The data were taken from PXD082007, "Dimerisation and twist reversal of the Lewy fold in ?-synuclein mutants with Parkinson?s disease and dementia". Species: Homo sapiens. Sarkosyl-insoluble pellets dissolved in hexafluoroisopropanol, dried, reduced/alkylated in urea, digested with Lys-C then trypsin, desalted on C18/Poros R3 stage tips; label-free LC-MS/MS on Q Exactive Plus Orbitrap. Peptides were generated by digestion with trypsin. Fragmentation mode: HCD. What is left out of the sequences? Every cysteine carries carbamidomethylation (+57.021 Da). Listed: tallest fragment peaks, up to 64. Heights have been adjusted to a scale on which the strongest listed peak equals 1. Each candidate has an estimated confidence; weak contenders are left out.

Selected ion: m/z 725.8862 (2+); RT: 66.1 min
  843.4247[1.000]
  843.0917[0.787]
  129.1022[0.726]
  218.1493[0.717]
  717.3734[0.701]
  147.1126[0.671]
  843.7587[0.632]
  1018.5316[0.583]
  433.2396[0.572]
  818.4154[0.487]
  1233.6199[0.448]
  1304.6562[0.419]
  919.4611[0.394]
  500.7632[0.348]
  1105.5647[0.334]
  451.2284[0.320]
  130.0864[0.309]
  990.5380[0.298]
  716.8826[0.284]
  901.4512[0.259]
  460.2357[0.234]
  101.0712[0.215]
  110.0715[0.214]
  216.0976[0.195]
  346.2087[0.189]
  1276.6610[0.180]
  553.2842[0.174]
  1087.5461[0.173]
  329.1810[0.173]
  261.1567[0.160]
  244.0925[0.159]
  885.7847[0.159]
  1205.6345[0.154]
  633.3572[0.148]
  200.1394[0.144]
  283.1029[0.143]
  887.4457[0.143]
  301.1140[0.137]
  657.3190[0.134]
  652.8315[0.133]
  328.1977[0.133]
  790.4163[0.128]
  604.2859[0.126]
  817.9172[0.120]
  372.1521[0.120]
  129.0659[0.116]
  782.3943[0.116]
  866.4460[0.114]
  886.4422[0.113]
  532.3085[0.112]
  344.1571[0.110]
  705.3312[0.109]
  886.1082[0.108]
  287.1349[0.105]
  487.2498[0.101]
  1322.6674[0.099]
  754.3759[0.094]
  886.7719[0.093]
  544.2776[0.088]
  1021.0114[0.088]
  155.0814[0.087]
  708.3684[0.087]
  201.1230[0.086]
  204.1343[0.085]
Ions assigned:
| m/z | ion |
|---|---|
| 147.11 | y1 |
| 218.15 | y2 |
| 346.21 | y3 |
| 433.24 | y4 |
| 532.31 | y5 |
| 633.36 | y6 |
| 604.29 | b5 |
| 705.33 | b6 |
| 818.42 | b7 |
| 919.46 | b8 |
| 460.24 | b8++ |
| 1018.53 | b9 |
| 1105.56 | b10 |
| 553.28 | b10++ |
| 1233.62 | b11 |
| 1304.66 | b12 |
| 652.83 | b12++ |
| 129.10 | y1-H2O |
| 130.09 | y1-NH3 |
| 200.14 | y2-H2O |
| 201.12 | y2-NH3 |
| 328.20 | y3-H2O |
| 329.18 | y3-NH3 |
| 1276.66 | y12-H2O |
| 901.45 | b8-H2O |
| 451.23 | b8-H2O++ |
| 500.76 | b9-H2O++ |
| 1087.55 | b10-H2O |
| 544.28 | b10-H2O++ |
| 790.42 | a7 |
| 990.54 | a9 |
| 1205.63 | a11 |
| 716.88 | parent-H2O++ |
| 717.37 | parent-NH3++ |
| 216.10 | internal SQ |
| 287.13 | internal SQA |
| 101.07 | imm. Q |
Peptide call: RSSWSTLTVSQAK [0.99]
Molecular formula: C62H103N19O21
Calculated mass: 1449.7576 Da
Precursor mass error: +0.2 ppm
Matched intensity: 67%
Cleavages seen: 8 of 12
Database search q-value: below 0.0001
From protein: Disks large-associated protein 2 (DLGAP2, Q9P1A6)
Observed mass: 1449.758 Da
Order not shown by the fragments: R1-S5